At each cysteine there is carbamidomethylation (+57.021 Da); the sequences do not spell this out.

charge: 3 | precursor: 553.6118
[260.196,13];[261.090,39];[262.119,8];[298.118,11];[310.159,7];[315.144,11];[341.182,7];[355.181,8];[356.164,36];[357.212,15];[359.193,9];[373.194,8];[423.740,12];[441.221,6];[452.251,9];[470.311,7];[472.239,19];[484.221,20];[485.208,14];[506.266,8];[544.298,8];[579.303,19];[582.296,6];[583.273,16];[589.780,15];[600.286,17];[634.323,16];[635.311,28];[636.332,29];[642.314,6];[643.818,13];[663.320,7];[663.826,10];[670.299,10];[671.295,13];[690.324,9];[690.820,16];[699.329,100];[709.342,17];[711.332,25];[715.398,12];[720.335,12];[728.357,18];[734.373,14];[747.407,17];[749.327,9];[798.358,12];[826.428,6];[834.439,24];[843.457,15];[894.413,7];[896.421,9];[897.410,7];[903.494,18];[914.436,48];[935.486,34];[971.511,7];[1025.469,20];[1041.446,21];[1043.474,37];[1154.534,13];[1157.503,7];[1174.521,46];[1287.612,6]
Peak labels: 341.182: y3-H2O, 355.181: b3-H2O, 356.164: b3-NH3, 357.212: int DLK, 359.193: y3, 373.194: b3, 472.239: int DLKD, 484.221: b4-H2O, 485.208: b4-NH3, 579.303: y9^2, 635.311: y10-NH3^2, 642.314: b10-NH3^2, 643.818: y10^2, 670.299: b5-H2O, 671.295: b5-NH3, 699.329: b11-H2O^2, 709.342: y11^2, 715.398: y6, 798.358: b6-H2O, 826.428: y7-NH3, 843.457: y7, 971.511: y8, 1041.446: b8-H2O, 1154.534: b9-H2O
Sequence: QLMEWQQDLKDPK, 99%
Mass error: +0.1 ppm; Matched intensity: 40%; Backbone bonds with an ion: 7 of 12; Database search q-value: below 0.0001
Probable second peptide in the scan: GITSIQMDIK, 2+, precursor 553.30. Ions: 260.196: y2, 506.266: y4, 634.323: y5, 747.407: y6, 834.439: y7, 935.486: y8

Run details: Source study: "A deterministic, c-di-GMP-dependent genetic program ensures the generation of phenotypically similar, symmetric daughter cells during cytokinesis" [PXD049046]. The sample comes from Myxococcus xanthus. Conditions of this sample: material: cells; treatment: biotin 100 µM and cephalexin 35 µg/ml; time: 4 h; medium: 1% CTT liquid medium; extract: streptavidin enrichment of biotinylated proteins, on-bead tryptic digest. The enzyme used for digestion was trypsin. Acquired on Orbitrap Exploris 480 with HCD.